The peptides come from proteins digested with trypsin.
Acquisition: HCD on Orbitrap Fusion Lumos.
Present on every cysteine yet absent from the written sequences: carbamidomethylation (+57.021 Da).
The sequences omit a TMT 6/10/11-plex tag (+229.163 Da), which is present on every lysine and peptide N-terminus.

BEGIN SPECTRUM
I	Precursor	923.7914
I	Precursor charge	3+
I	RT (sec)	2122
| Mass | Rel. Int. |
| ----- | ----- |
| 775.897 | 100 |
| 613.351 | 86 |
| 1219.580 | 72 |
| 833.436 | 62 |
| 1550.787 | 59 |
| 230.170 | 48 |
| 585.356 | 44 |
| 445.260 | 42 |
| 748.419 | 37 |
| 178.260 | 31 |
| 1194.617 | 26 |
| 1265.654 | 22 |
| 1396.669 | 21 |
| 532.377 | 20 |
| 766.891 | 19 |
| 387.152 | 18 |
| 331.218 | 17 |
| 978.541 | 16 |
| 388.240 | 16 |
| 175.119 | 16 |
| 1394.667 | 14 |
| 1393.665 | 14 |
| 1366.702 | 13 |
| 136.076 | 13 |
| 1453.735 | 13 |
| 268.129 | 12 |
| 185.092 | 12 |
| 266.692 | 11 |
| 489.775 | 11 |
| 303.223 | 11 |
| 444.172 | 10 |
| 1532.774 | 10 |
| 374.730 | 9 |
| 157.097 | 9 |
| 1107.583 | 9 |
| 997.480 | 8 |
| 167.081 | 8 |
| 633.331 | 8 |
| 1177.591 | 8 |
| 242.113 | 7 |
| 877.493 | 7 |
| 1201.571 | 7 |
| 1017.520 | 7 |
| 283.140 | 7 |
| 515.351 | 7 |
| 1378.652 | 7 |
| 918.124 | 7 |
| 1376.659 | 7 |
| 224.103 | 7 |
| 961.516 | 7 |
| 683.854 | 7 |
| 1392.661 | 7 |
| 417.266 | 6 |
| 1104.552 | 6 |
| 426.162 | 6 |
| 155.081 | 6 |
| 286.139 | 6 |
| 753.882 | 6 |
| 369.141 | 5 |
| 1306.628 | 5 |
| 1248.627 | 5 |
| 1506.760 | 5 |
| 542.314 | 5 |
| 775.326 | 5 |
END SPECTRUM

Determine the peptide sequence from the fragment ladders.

Precursor at m/z 923.7914 and 3+, hence neutral mass 2768.352 Da.

Start at 19.018 (water plus a proton) and follow the y series from the C-terminus:
y1 175.119: +156.101 = R
y2 532.377: +357.258 = K(+229.16)
y? 877.493: +345.116 = unidentified residues
y? 978.541: +101.048 = T
y? 1107.583: +129.042 = E
y? 1194.617: +87.034 = S
y? 1265.654: +71.037 = A
y? 1366.702: +101.048 = T
y? 1453.735: +87.033 = S
y? 1550.787: +97.052 = P
Beyond the last y ion, up to the whole peptide (MH+): 1218.57 = unidentified residues

b ions, from the N-terminus, starting at a proton (1.007):
b1 331.218: +330.211 = T with the terminal +229.16
b2 388.240: +57.022 = G
b3 445.260: +57.020 = G
b4 542.314: +97.054 = P
b5 613.351: +71.037 = A
b7 833.436: +220.085 = perhaps G + Y (order unknown)
b9 1017.520: +184.084 = perhaps P + S (order unknown)
b10 1104.552: +87.032 = S
b11 1219.580: +115.028 = D

Sequence with mass gaps: TGGPA<gap 220.085><gap 184.084>SDPSTASET<gap 345.116>KR.

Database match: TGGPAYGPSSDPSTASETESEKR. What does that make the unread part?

YG accounts for the 220.085 gap (calc. 220.085).
PS accounts for the 184.084 gap (calc. 184.085).
ESE accounts for the 345.116 gap (calc. 345.117).
Its calculated mass is 2768.351 Da, and the precursor gives 2768.352.

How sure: very strong, 99%
Fragment assignments:
ion	m/z
y12++	775.897
b5	613.351
b11	1219.580
b7	833.436
y12	1550.787
intact tag	230.170
a5	585.356
b3	445.260
y8	1194.617
y9	1265.654
y2	532.377
y12-H2O++	766.891
int(PSSD)	387.152
b1	331.218
y6	978.541
b2	388.240
y1	175.119
y10	1366.702
Y immonium	136.076
y11	1453.735
int(PST-H2O)	268.129
int(PS)	185.092
y2++	266.692
y6++	489.775
a1	303.223
y12-H2O	1532.774
y4++	374.730
int(PS-CO)	157.097
y7	1107.583
y17++	997.480
int(PS-H2O)	167.081
y9++	633.331
y8-NH3	1177.591
int(GPS)	242.113
y5	877.493
b11-H2O	1201.571
b9	1017.520
int(GGPA)	283.140
y2-NH3	515.351
prec-NH3+++	918.124
int(GPS-H2O)	224.103
y6-NH3	961.516
y10++	683.854
a3	417.266
b10	1104.552
int(GP)	155.081
int(PST)	286.139
y9-NH3	1248.627
b4	542.314